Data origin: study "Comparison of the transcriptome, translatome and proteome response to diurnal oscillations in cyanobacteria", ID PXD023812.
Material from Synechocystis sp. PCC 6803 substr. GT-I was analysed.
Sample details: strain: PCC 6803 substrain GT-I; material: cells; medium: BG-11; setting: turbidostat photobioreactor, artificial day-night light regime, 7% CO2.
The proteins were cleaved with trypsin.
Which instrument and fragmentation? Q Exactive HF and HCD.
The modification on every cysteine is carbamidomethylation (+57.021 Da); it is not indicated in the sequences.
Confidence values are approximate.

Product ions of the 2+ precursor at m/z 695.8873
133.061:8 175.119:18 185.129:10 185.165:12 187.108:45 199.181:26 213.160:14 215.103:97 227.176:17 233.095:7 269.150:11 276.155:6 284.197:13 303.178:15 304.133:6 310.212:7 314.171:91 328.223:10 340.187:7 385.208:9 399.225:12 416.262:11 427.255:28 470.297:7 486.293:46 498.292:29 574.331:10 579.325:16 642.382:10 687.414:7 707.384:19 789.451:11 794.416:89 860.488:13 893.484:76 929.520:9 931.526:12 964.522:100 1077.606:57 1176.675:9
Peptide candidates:
#1 DVVLAVSQYLQR - almost certain, 99%
Mods: none; Elemental formula: C62H103N17O19; Mass error: -1.1 ppm; Explained intensity: 76%; Bond coverage: 10 of 11; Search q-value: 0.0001; Source protein: N-acetylmuramoyl-L-alanine amidase (amiA, P73736); Location: 499-510; Protein's organism: Synechocystis sp.; Precursor neutral mass: 1389.760 Da
Assigned peaks: 175.119 y1; 185.129 LA internal; 185.165 VL-CO internal; 187.108 a2; 213.160 VL internal; 215.103 b2; 284.197 VLA internal; 303.178 y2; 314.171 b3; 416.262 y3; 427.255 b4; 470.297 a5; 498.292 b5; 579.325 y4; 707.384 y5; 794.416 y6; 893.484 y7; 964.522 y8; 1077.606 y9; 1176.675 y10
Probable second peptide in the scan: LITQIYDPTINQLVQTAR/3 at m/z 696.39, with 227.176 b2; 328.223 b3; 574.331 y5; 687.414 y6; 929.520 y8